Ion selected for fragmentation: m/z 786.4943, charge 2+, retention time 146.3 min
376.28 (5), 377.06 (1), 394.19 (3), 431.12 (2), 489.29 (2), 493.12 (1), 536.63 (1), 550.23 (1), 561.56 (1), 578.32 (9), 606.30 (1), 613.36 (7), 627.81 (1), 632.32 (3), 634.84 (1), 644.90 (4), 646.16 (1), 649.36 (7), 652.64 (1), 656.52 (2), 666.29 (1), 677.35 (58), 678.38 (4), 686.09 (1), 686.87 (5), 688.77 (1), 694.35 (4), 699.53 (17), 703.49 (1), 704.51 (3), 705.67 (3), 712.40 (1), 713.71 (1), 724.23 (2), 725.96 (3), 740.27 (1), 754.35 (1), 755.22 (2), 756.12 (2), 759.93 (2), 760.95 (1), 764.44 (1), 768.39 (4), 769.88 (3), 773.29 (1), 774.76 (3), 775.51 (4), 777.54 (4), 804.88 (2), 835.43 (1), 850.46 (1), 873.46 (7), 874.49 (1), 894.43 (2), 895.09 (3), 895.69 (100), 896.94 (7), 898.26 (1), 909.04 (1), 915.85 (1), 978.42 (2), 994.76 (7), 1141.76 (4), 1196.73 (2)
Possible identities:
  ALVM(ox)FVPVPLLK(tmt), almost certain, 99%
Modifications: oxidation on M4 and a TMT 6/10/11-plex tag on K12
Mass error: +1.1 ppm
Backbone bonds with an ion: 6 of 11
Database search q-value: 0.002
Taxon: Paratrimastix pyriformis
Neutral mass: 1570.974 Da
Peak annotations: 376.28 (y1+), 431.12 (b4+), 578.32 (b5+), 644.90 (y9++), 649.36 (a6+), 677.35 (b6+), 678.38 (b6+ 13C), 699.53 (y4+), 777.54 (p-H2O++), 873.46 (b8+), 874.49 (b8+ 13C), 895.69 (y6+), 994.76 (y7+), 1141.76 (y8+), 1196.73 (b11+)

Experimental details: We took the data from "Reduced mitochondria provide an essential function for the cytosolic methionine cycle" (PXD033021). Material from Paratrimastix pyriformis was analysed. Sample details: material: cells; tmt channels: differential centrifugation subcellular fractions (LOPIT). The proteins underwent trypsin digestion. Recorded with CID fragmentation (instrument: Orbitrap Fusion). MS2 resolution: low (0.5 m/z tolerance).